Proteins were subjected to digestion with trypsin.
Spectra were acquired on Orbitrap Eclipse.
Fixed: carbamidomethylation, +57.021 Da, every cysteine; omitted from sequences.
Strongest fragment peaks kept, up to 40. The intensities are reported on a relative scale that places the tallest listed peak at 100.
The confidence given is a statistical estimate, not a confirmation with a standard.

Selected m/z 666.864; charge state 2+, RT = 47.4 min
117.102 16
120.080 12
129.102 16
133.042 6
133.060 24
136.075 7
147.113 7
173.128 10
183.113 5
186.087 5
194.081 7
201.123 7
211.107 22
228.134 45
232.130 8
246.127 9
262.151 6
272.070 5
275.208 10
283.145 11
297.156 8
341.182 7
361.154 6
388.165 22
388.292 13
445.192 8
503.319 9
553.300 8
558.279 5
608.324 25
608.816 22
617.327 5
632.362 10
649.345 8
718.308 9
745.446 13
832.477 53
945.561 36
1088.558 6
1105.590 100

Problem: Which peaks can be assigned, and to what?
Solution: y1-H2O = 129.102 | immonium C(cam) = 133.042 | y1 = 147.113 | LS-CO internal = 173.128 | LS-H2O internal = 183.113 | LS internal = 201.123 | b2-NH3 = 211.107 | b2 = 228.134 | y2 = 275.208 | CLS internal = 361.154 | b3 = 388.165 | y3 = 388.292 | SLED internal = 445.192 | y4 = 503.319 | y9++ = 553.300 | y10-H2O++ = 608.324 | y10-NH3++ = 608.816 | y10++ = 617.327 | y5 = 632.362 | y6 = 745.446 | y7 = 832.477 | y8 = 945.561 | y9-NH3 = 1088.558 | y9 = 1105.590

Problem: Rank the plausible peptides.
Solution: VQCLSLEDLKK, 0.99

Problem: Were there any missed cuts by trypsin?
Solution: Uncut after K10; total 1.

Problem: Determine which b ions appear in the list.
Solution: b2 and b3.

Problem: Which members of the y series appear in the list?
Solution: y1, y2, y3, y4, y5, y6, y7, y8, y9 and y10.

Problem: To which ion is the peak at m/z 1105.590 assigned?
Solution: Peak at m/z 1105.590, assigned y9: the last 9 residues (CLSLEDLKK), charge 1+.